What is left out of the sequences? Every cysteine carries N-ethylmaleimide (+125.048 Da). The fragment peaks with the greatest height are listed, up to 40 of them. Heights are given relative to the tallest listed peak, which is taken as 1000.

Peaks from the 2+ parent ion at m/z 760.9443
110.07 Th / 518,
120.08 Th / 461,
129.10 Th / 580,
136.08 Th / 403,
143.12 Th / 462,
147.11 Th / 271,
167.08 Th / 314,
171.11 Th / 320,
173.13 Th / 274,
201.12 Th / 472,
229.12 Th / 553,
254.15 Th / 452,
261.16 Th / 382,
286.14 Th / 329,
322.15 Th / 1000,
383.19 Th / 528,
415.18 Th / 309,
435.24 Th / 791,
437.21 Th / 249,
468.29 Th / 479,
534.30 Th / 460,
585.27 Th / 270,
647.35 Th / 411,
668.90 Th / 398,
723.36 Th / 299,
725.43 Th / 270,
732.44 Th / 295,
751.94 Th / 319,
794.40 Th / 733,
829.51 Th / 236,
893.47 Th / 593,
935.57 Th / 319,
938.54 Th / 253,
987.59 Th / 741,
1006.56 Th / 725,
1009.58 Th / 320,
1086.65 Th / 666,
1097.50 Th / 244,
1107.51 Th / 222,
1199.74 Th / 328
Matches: {"[Acetyl]-AAHLVSAGIATLINK": 0.70, "something else": 0.30}
Observed mass: 1519.874 Da
What each peak is: [(110.07, "imm(H)"), (129.10, "y_1-H2O"), (147.11, "y_1"), (167.08, "b_2-H2O"), (261.16, "y_2"), (322.15, "b_3"), (435.24, "b_4"), (534.30, "b_5"), (668.90, "y_13++"), (751.94, "precursor-H2O++"), (829.51, "y_8"), (987.59, "y_10"), (1086.65, "y_11"), (1199.74, "y_12")]

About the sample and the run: The sample material stems from Drosophila melanogaster. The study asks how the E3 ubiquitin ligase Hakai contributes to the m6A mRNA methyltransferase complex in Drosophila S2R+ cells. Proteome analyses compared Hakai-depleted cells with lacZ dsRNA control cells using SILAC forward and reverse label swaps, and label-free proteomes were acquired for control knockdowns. Sample conditions: strain: S2R+; material: cells; silac mix: Hakai knockdown (heavy) vs lacZ control knockdown (light), forward. Protein digestion was performed with trypsin. Instrument used: Q Exactive Plus. Fragmentation used: HCD.